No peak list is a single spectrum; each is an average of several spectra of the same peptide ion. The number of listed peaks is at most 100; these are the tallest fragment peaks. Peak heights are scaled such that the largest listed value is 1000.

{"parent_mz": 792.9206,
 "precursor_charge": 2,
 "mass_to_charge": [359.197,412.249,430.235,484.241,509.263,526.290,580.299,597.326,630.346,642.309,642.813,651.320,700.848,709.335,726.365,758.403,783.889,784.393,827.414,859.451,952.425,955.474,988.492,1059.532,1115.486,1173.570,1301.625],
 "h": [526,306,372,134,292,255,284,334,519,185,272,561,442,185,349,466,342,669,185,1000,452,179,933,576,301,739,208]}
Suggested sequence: IAVQNAETQSLASPR (confidence 0.99)
Modifications: none | Matched intensity: 89% | Residues whose order the peaks leave open: I1-A2, S10-L11, S13-R15
Fragment matches: 359.197 [y3+] | 412.249 [b4+] | 430.235 [y4+] | 509.263 [b5-NH3+] | 526.290 [b5+] | 580.299 [b6-NH3+] | 597.326 [b6+] | 630.346 [y6+] | 642.309 [y12-H2O++] | 642.813 [y12-H2O++ iso1] | 651.320 [y12++] | 700.848 [y13++] | 709.335 [b7-NH3+] | 726.365 [b7+] | 758.403 [y7+] | 784.393 [prec-NH3++] | 827.414 [b8+] | 859.451 [y8+] | 955.474 [b9+] | 988.492 [y9+] | 1059.532 [y10+] | 1173.570 [y11+] | 1301.625 [y12+]

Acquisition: Sample species: Zea mays. Fragmentation technique: CID.